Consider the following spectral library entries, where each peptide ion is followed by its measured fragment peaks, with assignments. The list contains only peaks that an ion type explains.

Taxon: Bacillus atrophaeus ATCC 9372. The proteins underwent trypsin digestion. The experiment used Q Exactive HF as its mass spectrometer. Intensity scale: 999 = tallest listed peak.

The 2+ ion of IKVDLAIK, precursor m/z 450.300
786.508; 68 y7
658.412; 282 y6
640.406; 43 b6
559.344; 73 y5
444.317; 78 y4
441.787; 15 parent-NH3^2
413.238; 35 internal DLAI
399.222; 93 internal VDLA
385.243; 94 y7-NH3^2
341.256; 17 b3
331.234; 25 y3
328.185; 61 internal VDL
300.155; 49 internal DLA
260.196; 64 y2
242.186; 73 b2
229.118; 11 internal DL
225.158; 18 b2-NH3
201.123; 13 internal DL-CO
147.112; 177 y1
130.086; 97 y1-NH3
129.102; 999 y1-H2O
86.097; 614 immonium L/I
84.081; 209 immonium K-NH3
72.081; 105 immonium V
Match probability: 0.99